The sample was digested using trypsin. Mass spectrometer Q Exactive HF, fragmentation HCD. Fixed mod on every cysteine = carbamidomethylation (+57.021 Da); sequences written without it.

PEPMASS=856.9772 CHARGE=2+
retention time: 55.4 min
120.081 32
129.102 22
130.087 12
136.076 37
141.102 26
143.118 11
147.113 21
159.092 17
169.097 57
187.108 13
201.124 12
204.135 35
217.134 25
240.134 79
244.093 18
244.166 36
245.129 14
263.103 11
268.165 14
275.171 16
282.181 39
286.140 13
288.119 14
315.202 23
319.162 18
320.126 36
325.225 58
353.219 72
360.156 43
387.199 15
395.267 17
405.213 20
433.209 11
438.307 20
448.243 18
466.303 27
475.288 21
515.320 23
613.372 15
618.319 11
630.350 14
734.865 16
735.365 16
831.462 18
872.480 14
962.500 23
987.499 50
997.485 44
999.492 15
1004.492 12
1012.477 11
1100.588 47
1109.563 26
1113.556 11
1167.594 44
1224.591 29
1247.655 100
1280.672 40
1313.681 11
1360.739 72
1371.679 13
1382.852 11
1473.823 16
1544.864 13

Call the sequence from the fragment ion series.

The precursor sits at m/z 856.9772 with charge 2+, so the neutral mass is 1711.940 Da.

y ladder, starting at 19.018 for water plus a proton, read from the C-terminus:
y1 147.113: +128.095 = K
y2 244.166: +97.053 = P
y3 315.202: +71.036 = A
y5 515.320: +200.118 = possibly L/I + S, or T + V
y6 630.350: +115.030 = D
y8 872.480: +242.130 = possibly E + L/I, or K + N
y9 987.499: +115.019 = D
y10 1100.588: +113.089 = L/I
y11 1247.655: +147.067 = F
y12 1360.739: +113.084 = L/I
y13 1473.823: +113.084 = L/I
y14 1544.864: +71.041 = A
Subtract the last y ion from the whole peptide (MH+): 168.08 = possibly A + P

Start at 1.007 (a proton) and follow the b series from the N-terminus:
b2 169.097: +168.090 = possibly A + P
b3 240.134: +71.037 = A
b4 353.219: +113.085 = L/I
b5 466.303: +113.084 = L/I
b6 613.372: +147.069 = F

These steps get as far as [gap 168.090]ALLFLD[gap 242.130]D[gap 200.118]APK, leaving the gaps open. Mass does not tell L from I, so L stands for either.

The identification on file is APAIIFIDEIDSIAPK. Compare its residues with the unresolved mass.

- AP: calculated 168.090, observed 168.090
- EI: calculated 242.127, observed 242.130
- SI: calculated 200.116, observed 200.118
The whole peptide comes to 1711.940 Da, against 1711.940 measured.

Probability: 99%
Identified fragments:
m/z 120.081: immonium F
m/z 129.102: y1-H2O
m/z 130.087: y1-NH3
m/z 141.102: a2
m/z 147.113: y1
m/z 169.097: b2
m/z 201.124: internal SI
m/z 240.134: b3
m/z 244.166: y2
m/z 282.181: internal PAI
m/z 315.202: y3
m/z 325.225: a4
m/z 353.219: b4
m/z 395.267: internal PAII
m/z 438.307: a5
m/z 466.303: b5
m/z 515.320: y5
m/z 613.372: b6
m/z 630.350: y6
m/z 872.480: y8
m/z 987.499: y9
m/z 1100.588: y10
m/z 1247.655: y11
m/z 1360.739: y12
m/z 1473.823: y13
m/z 1544.864: y14